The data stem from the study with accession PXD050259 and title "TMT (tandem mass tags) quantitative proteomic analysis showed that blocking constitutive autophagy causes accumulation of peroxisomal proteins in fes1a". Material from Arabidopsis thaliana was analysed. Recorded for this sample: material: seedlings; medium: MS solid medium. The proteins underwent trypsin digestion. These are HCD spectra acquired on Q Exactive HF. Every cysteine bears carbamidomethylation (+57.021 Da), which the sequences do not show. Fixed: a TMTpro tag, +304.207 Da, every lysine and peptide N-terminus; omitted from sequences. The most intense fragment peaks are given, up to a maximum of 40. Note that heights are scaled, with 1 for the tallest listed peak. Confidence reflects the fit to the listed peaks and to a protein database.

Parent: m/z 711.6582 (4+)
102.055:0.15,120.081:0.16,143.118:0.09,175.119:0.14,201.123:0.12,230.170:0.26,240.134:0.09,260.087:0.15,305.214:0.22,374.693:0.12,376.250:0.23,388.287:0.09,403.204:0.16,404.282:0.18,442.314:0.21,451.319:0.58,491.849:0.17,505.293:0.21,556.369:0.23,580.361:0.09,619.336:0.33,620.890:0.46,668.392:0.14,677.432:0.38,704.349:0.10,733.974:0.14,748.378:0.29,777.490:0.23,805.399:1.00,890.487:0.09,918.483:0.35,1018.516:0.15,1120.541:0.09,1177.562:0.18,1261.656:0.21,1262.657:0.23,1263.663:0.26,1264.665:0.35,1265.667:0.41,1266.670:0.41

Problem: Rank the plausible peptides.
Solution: AENEGLSDGLSLIEEVKK
P(correct): 0.99

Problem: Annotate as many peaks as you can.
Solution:
451.32	y(1)
442.31	y(2)^2
491.85	y(3)^2
556.37	y(4)^2
620.89	y(5)^2
677.43	y(6)^2
733.97	y(7)^2
777.49	y(8)^2
376.25	b(1)
505.29	b(2)
619.34	b(3)
748.38	b(4)
805.40	b(5)
918.48	b(6)
1120.54	b(8)
1177.56	b(9)
890.49	a(6)
201.12	int. LS
260.09	int. SDG
102.06	immonium E
305.21	tag ion

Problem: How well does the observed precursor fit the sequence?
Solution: The calculated value is m/z 711.6600, and the resulting error is -2.5 ppm.

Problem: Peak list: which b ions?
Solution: b1, b2, b3, b4, b5, b6, b8 and b9.